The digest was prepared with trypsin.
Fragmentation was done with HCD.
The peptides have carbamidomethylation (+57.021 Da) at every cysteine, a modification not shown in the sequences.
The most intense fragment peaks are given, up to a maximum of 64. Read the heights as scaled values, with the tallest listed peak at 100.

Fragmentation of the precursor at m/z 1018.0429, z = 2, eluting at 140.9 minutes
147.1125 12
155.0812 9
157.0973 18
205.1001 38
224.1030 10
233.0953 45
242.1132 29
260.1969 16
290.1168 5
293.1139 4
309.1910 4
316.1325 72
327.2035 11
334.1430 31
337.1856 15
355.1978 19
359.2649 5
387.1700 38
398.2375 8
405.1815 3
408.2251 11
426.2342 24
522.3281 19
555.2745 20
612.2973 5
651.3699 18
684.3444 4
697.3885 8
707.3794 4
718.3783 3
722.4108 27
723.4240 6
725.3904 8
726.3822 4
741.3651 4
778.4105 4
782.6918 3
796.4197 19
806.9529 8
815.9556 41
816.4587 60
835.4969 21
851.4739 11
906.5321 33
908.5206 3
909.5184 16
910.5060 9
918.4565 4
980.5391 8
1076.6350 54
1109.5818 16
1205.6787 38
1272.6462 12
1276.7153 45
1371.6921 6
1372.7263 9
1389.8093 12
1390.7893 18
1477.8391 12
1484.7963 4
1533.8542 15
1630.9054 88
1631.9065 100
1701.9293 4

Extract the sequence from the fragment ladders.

At charge 2+, a precursor m/z of 1018.0429 gives a neutral mass of 2034.071 Da.

The y series is read from the C-terminus and starts from water plus a proton (19.018):
y1 147.1125: +128.0947 = K
y2 260.1969: +113.0844 = L/I
y3 359.2649: +99.0680 = V
y4 522.3281: +163.0632 = Y
y5 651.3699: +129.0418 = E
y6 722.4108: +71.0409 = A
y7 835.4969: +113.0861 = L/I
y8 906.5321: +71.0352 = A
y10 1076.6350: +170.1029 = tentatively A + V, or G + L/I, order unknown
y11 1205.6787: +129.0437 = E
y12 1276.7153: +71.0366 = A
y13 1389.8093: +113.0940 = L/I
y15 1533.8542: +144.0449 = tentatively G + S, order unknown
y16 1630.9054: +97.0512 = P
y17 1701.9293: +71.0239 = A
Difference between MH+ and the last y ion: 333.15 = tentatively F + W, order unknown

From a start of one proton (1.007), the b ions read from the N-terminal end:
b2 233.0953: +232.0880 = tentatively M + T, order unknown
b3 334.1430: +101.0477 = T
b4 405.1815: +71.0385 = A

Combined: <gap 232.0880>TAP<gap 144.0449>LAE<gap 170.1029>ALAEYVLK. These steps give only the mass of each gap. L stands for leucine or isoleucine, which have the same mass.

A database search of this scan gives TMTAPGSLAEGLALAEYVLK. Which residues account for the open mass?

232.0880: TM, 232.088 by calculation
144.0449: GS, 144.053 by calculation
170.1029: GL, 170.106 by calculation
Its calculated mass is 2034.071 Da, and the precursor gives 2034.071.

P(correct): 0.99
Fragment assignments: 1631.9065: y16 M+1; 1630.9054: y16; 316.1325: b3-H2O; 816.4587: y16++ M+1; 1076.6350: y10; 1276.7153: y12; 233.0953: b2; 815.9556: y16++; 387.1700: b4-H2O; 1205.6787: y11; 205.1001: a2; 906.5321: y8; 334.1430: b3; 242.1132: internal PGS; 722.4108: y6; 426.2342: internal PGSLA; 835.4969: y7; 555.2745: internal PGSLAE; 522.3281: y4; 355.1978: internal PGSL; 651.3699: y5; 260.1969: y2; 1533.8542: y15; 1389.8093: y13; 147.1125: y1; 851.4739: y17++; 224.1030: internal PGS-H2O; 155.0812: internal PG; 806.9529: y16-H2O++; 359.2649: y3; 741.3651: b8-H2O; 1701.9293: y17; 293.1139: internal EY; 405.1815: b4